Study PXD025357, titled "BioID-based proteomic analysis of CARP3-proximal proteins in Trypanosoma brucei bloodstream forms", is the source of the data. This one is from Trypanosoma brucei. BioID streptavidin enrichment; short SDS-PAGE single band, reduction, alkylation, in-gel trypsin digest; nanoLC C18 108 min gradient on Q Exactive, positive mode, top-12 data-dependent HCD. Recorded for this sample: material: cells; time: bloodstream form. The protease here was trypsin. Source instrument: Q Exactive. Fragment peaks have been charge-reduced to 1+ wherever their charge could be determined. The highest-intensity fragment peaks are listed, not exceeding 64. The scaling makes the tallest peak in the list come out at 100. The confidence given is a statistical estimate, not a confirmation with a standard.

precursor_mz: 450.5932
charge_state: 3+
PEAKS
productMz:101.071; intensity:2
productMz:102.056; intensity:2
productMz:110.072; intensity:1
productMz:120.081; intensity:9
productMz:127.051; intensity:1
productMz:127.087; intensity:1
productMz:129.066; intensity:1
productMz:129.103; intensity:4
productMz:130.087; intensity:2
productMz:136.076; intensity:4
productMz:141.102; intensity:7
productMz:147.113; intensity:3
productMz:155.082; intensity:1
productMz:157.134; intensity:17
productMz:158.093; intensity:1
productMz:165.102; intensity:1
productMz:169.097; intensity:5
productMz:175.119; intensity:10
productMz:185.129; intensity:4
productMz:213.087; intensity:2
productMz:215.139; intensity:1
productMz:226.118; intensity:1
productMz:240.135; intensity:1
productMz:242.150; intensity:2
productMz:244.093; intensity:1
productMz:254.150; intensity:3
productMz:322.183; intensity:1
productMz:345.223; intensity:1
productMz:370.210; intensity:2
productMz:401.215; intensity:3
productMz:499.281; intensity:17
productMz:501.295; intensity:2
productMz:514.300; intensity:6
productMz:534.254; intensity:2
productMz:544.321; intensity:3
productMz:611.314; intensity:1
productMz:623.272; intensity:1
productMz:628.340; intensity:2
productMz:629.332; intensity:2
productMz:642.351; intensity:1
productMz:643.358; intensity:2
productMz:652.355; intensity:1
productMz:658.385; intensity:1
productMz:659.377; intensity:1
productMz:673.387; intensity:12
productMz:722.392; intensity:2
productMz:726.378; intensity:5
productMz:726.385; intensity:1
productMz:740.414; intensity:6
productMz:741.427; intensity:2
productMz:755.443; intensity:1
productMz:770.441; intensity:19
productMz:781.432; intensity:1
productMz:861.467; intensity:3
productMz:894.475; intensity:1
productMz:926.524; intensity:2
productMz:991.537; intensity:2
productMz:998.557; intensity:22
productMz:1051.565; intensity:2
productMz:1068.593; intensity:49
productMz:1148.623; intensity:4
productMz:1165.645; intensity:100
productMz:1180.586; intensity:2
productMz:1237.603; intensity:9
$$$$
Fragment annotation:
imm. Q	101.07
imm. E	102.06
int PA-CO	141.10
a2	157.13
y1-NH3	158.09
int PA	169.10
y1	175.12
b2	185.13
int PAA	240.14
y8(2+)	499.28
y4	514.30
int PAAQQR	652.36
y6-NH3	781.43
y7	926.52
y9-NH3	1051.57
y9	1068.59
y10-NH3	1148.62
y10	1165.65
What it could be:
1. ALPAAQQRPIER: very high
PTMs: none; Calculated monoisotopic mass: 1348.7575 Da; Error: +0.2 ppm; Explained intensity: 60%; Bonds covered: 6 of 11; Neutral mass: 1348.758 Da